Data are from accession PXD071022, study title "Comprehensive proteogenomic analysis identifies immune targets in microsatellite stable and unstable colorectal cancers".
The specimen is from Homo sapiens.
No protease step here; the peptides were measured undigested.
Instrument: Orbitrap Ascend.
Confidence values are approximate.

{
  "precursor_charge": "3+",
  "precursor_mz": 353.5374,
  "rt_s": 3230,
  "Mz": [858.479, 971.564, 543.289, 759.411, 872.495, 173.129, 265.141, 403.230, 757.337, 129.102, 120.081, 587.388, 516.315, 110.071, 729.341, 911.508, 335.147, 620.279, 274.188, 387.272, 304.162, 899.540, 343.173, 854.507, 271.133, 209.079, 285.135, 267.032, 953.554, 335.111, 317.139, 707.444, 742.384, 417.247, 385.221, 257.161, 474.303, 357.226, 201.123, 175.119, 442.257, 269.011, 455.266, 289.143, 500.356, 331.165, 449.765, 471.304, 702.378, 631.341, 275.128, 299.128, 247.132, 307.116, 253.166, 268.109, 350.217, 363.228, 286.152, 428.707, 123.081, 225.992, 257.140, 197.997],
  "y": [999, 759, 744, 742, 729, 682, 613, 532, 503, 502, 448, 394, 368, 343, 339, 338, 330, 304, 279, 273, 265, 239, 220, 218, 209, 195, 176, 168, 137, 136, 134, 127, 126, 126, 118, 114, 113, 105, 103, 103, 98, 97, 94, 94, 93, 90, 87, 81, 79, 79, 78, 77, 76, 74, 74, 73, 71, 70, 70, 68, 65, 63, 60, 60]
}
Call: SLRADIERV (0.99)
Chemical formula: C44H79N15O15
Matched intensity: 35%
Cleavages seen: 7 of 8
Precursor neutral mass: 1057.590 Da
Order taken from the database: R8-V9
Peak identities: 173.129 (a2), 201.123 (b2), 257.161 (y2-NH3), 274.188 (y2), 343.173 (internal RAD), 357.226 (b3), 385.221 (y3-H2O), 403.230 (y3), 516.315 (y4), 543.289 (b5), 631.341 (y5), 702.378 (y6), 858.479 (y7), 953.554 (y8-H2O), 971.564 (y8)